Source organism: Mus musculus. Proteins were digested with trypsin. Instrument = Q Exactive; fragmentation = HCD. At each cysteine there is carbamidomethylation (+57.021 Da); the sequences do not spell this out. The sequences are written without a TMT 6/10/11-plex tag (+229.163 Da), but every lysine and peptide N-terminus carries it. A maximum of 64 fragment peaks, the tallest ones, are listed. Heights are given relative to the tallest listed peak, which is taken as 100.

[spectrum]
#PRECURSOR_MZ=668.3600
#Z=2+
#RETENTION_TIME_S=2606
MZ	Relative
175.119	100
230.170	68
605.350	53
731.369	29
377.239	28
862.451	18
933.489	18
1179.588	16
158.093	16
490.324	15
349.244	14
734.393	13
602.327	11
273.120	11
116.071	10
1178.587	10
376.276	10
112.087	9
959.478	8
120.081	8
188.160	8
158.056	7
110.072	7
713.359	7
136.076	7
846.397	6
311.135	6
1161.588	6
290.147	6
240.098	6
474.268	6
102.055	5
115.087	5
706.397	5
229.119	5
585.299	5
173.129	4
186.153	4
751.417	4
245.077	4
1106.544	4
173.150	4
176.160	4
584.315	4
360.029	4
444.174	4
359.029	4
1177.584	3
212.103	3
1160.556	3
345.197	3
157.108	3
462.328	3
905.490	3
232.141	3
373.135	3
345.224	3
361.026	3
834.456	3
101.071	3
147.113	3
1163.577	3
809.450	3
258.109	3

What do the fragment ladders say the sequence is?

The precursor at m/z 668.3600, charge 2+, has a neutral mass of 1334.705 Da.

Series: y; read from: C-terminus; start: water plus a proton (19.018):
y1 175.119: +156.101 = R
y2 290.147: +115.028 = D
y4 474.268: +184.121 = a gap consistent with A + L/I
y5 602.327: +128.059 = Q
y6 731.369: +129.042 = E
y7 846.397: +115.028 = D
y8 959.478: +113.081 = L/I
Taking the last y ion from MH+ leaves 376.23 = F with the terminal +229.16

b series, reading in from the N-terminus, initial value a proton (1.007):
b1 377.239: +376.232 = F with the terminal +229.16
b2 490.324: +113.085 = L/I
b3 605.350: +115.026 = D
b4 734.393: +129.043 = E
b5 862.451: +128.058 = Q
b6 933.489: +71.038 = A
From the last b ion to the whole peptide (MH+, less water): 384.21 = residues left unassigned

Joining the ladders at b 933.489 and y 290.147: 113.08 = L/I

Answer: the peptide is FLDEQAIDR, with calculated mass 1334.703 Da. The steps do not tell L from I, so the letters chosen there are not shown by the ladders.

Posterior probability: 99%
Peak annotations: 101.071 Q immonium; 102.055 E immonium; 112.087 R-NH3 immonium; 120.081 F immonium; 157.108 y1-H2O; 158.093 y1-NH3; 175.119 y1; 229.119 internal LD; 230.170 tag ion; 240.098 internal EQ-H2O; 245.077 internal DE; 258.109 internal EQ; 273.120 y2-NH3; 290.147 y2; 349.244 a1; 373.135 internal DEQ; 377.239 b1; 444.174 internal DEQA; 462.328 a2; 474.268 y4; 490.324 b2; 584.315 y5-H2O; 585.299 y5-NH3; 602.327 y5; 605.350 b3; 706.397 a4; 713.359 y6-H2O; 731.369 y6; 734.393 b4; 834.456 a5; 846.397 y7; 862.451 b5; 905.490 a6; 933.489 b6; 959.478 y8